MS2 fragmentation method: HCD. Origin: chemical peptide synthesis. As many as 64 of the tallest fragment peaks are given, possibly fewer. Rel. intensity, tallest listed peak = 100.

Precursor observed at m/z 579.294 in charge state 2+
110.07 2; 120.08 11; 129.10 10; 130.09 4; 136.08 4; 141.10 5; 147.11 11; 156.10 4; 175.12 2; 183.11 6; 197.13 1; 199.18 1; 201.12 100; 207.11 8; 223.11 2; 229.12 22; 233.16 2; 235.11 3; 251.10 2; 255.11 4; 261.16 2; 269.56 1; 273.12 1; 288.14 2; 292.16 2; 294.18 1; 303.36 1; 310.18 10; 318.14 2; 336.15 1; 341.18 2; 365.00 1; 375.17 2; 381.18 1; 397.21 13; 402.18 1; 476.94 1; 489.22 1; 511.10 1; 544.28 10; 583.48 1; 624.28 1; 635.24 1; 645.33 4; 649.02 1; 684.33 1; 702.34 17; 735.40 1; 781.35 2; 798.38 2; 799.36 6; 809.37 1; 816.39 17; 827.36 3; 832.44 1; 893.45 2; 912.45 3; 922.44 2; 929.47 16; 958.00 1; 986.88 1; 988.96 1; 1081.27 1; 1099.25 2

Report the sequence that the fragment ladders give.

Converting the precursor at m/z 579.294 (2+) to neutral mass gives 1156.573 Da.

Reading the y ions from the C-terminus, with water plus a proton (19.018) as the start:
y1 147.11: +128.09 = K
y2 310.18: +163.07 = Y
y3 397.21: +87.03 = S
y4 544.28: +147.07 = F
y5 645.33: +101.05 = T
y6 702.34: +57.01 = G
y7 816.39: +114.05 = N
y8 929.47: +113.08 = L/I
Intact peptide (MH+) less the final y ion: 228.11 = a gap, perhaps D + L/I, or E + V, or M + P

What the steps support is (228.11 Da)LNGTFSYK; they leave the rest open. L stands for leucine or isoleucine, which have the same mass.

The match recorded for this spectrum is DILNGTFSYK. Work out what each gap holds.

- DI: calculated 228.111, observed 228.11
The peptide's calculated mass is 1156.576 Da.

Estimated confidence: high, 99%
What each peak is: immonium F (120.08) | y1-18 (129.10) | y1-17 (130.09) | immonium Y (136.08) | y1 (147.11) | a2 (201.12) | internal FS-28 (207.11) | internal SY-28 (223.11) | b2 (229.12) | internal FS (235.11) | internal SY (251.10) | internal NGT-18 (255.11) | internal NGT (273.12) | y2-18 (292.16) | y2 (310.18) | internal TFS-18 (318.14) | internal TFS (336.15) | y3 (397.21) | y4 (544.28) | y5 (645.33) | y6-18 (684.33) | y6 (702.34) | y7-18 (798.38) | y7-17 (799.36) | y7 (816.39) | y8-17 (912.45) | y8 (929.47)